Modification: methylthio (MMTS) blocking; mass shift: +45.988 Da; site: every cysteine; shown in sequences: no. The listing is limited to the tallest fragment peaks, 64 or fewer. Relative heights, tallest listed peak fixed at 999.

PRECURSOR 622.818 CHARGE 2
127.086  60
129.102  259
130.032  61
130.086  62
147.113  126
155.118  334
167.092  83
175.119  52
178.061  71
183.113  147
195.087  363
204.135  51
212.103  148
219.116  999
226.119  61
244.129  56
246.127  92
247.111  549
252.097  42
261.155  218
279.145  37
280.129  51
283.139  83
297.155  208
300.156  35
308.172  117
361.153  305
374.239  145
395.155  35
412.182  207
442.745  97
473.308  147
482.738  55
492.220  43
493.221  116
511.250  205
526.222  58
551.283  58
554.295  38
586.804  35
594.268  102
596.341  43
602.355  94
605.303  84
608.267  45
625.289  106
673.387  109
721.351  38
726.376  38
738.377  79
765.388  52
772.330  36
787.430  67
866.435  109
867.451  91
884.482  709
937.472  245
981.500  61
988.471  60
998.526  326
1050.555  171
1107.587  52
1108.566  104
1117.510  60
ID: M(ox)VNPNAEVLNK, probability 0.99
Modified residues: oxidation on M1; Monoisotopic mass: 1243.6231 Da; Intensity explained: 62%; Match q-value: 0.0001; Protein match: T-complex protein 1 subunit zeta (AXG93_777s1070, A0A176VNV5); Organism: Marchantia polymorpha; Order not fixed by the main ion series: M1-V2
Matched peaks:
129.10,y1-H2O
130.09,y1-NH3
147.11,y1
183.11,b2-CH4SO
212.10,internal NP
219.12,a2
244.13,y2-NH3
247.11,b2
261.16,y2
283.14,internal PNA
297.16,b3-CH4SO
300.16,internal AEV
361.15,b3
374.24,y3
412.18,internal PNAE
442.75,y8++
473.31,y4
511.25,internal PNAEV
602.36,y5
673.39,y6
772.33,b7
787.43,y7
867.45,y8-NH3
884.48,y8
981.50,y9-NH3
998.53,y9

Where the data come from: The sample was taken from Marchantia polymorpha. The digestion used trypsin. Run on Orbitrap Exploris 480, fragmented with HCD.